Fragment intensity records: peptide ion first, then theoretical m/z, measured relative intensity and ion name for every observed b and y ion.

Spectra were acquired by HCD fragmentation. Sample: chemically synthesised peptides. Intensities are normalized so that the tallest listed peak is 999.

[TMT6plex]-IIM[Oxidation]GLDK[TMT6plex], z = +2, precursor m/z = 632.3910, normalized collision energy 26
343.25 789 b1
376.28 999 y1
456.34 480 b2
461.27 30 y6^2+
491.30 190 y2
603.37 150 b3
604.39 120 y3
660.40 70 b4
661.41 340 y4
773.48 90 b5
808.44 290 y5
888.51 539 b6
921.53 450 y6

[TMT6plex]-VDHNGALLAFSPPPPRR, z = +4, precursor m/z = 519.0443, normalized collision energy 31
175.12 180 y1
263.17 40 y4^2+
291.17 240 b3^2+
311.69 100 y5^2+
329.24 10 b1
348.19 430 b4^2+
360.22 579 y6^2+
376.70 909 b5^2+
403.74 140 y7^2+
412.22 999 b6^2+
428.27 50 y3
444.27 290 b2
468.76 619 b7^2+
477.27 360 y8^2+
512.79 949 y9^2+
525.30 370 b8^2+
543.97 20 y15^3+
560.82 350 b9^2+
569.33 899 y10^2+
581.32 280 b3
622.38 260 y5
625.87 679 y11^2+
634.35 80 b10^2+
661.39 210 y12^2+
677.87 50 b11^2+
689.90 500 y13^2+
719.43 170 y6
746.92 200 y14^2+
823.43 80 b6
936.51 60 b7
953.53 30 y8
1024.57 20 y9
1120.63 10 b9

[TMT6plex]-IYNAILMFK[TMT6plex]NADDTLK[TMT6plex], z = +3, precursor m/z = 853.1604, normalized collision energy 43
343.25 999 b1
376.28 719 y1
489.36 210 y2
506.32 340 b2
590.41 500 y3
620.36 569 b3
681.90 50 y8^2+
691.40 679 b4
705.43 290 y4
755.44 60 y9^2+
776.97 60 b9^2+
804.48 430 b5
820.46 110 y5
820.96 60 y10^2+
833.99 40 b10^2+
869.51 20 b11^2+
877.50 60 y11^2+
891.50 100 y6
917.57 260 b6
927.02 70 b12^2+
934.04 30 y12^2+
969.56 20 y13^2+
984.54 70 b13^2+
1005.54 120 y7
1026.58 20 y14^2+
1035.06 20 b14^2+
1048.61 100 b7
1195.67 40 b8
1362.80 20 y8
1509.87 20 y9

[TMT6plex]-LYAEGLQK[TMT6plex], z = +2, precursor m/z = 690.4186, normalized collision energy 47
343.25 999 b1
376.28 390 y1
504.33 200 y2
506.32 460 b2
577.35 240 b3
617.42 40 y3
674.44 120 y4
706.40 160 b4
763.42 200 b5
803.48 40 y5
874.52 50 y6
876.50 50 b6
1037.58 20 y7

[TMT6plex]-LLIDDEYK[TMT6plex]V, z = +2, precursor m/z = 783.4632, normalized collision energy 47
343.25 999 b1
456.34 519 b2
475.34 140 y2
569.42 90 b3
638.41 90 y3
684.45 140 b4
767.45 60 y4
799.48 230 b5
882.48 50 y5
928.52 70 b6
997.50 30 y6
1091.58 20 b7
1110.59 20 y7
1223.67 10 y8

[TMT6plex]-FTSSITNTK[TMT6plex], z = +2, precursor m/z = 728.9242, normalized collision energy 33
376.28 999 y1
377.24 999 b1
477.32 500 y2
478.29 500 b2
565.32 250 b3
591.37 500 y3
652.35 500 b4
692.41 749 y4
765.43 500 b5
979.56 250 y7
1080.61 500 y8

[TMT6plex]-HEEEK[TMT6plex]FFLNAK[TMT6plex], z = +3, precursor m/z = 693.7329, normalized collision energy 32
367.23 739 b1
376.28 999 y1
447.31 659 y2
496.27 450 b2
556.31 519 b5^2+
561.36 899 y3
625.31 430 b3
629.85 569 b6^2+
663.42 310 y7^2+
674.44 519 y4
703.38 579 b7^2+

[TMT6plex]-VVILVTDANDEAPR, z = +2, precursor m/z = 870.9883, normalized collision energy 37
175.12 140 y1
272.17 220 y2
329.24 999 b1
343.21 390 y3
428.31 929 b2
472.25 709 y4
541.39 649 b3
587.28 50 y5
654.48 490 b4
701.32 30 y6
753.54 220 b5
772.36 579 y7
854.59 50 b6
887.39 60 y8
969.62 110 b7
988.43 150 y9
1040.66 20 b8
1087.50 160 y10
1200.59 200 y11
1269.73 40 b10
1313.67 170 y12
1398.77 20 b11
1412.74 200 y13
1469.80 10 b12